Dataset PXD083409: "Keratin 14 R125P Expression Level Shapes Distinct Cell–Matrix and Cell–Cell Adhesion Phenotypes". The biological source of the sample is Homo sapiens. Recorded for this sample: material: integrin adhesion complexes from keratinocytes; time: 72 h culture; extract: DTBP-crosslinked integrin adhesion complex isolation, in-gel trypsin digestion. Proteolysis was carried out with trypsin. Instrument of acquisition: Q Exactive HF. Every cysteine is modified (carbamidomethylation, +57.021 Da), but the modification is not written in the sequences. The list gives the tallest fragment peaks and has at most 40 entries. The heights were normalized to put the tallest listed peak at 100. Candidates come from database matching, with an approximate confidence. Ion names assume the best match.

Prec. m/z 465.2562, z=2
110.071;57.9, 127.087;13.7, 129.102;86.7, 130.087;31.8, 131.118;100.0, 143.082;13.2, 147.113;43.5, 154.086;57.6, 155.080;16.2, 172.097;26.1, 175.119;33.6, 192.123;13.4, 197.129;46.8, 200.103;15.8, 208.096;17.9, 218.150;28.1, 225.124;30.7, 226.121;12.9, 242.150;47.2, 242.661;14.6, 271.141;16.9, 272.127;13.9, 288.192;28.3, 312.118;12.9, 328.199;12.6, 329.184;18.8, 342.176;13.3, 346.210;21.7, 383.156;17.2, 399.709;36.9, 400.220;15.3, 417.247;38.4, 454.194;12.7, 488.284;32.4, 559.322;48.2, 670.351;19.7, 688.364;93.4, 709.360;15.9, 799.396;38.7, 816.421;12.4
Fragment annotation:
| m/z | ion |
|---|---|
| 147.113 | y1+ +K |
| 218.150 | y2+ +A |
| 346.210 | y3+ +Q |
| 417.247 | y4+ +A |
| 488.284 | y5+ +A |
| 559.322 | y6+ +A |
| 688.364 | y7+ +E |
| 816.421 | y8+ +Q |
| 242.150 | b2+ +LQ |
| 129.102 | y1-H2O+ |
| 130.087 | y1-NH3+ |
| 328.199 | y3-H2O+ |
| 329.184 | y3-NH3+ |
| 400.220 | y4-NH3+ |
| 670.351 | y7-H2O+ |
| 799.396 | y8-NH3+ |
| 399.709 | y8-H2O++ |
| 225.124 | b2-NH3+ |
| 143.082 | AA internal |
| 200.103 | AQ internal |
| 271.141 | AAQ internal |
| 272.127 | EAA internal |
| 342.176 | AAAQ internal |
Rank 1: LQEAAAQAK
Confidence: 99%
Could also be: nothing close
Modifications: none | Elemental formula: C39H68N12O14 | Calculated monoisotopic mass: 928.4978 Da | Precursor error: +0.1 ppm | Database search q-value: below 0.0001 | Taxon: Homo sapiens | Measured neutral mass: 928.498 Da | Residues whose order the peaks leave open: none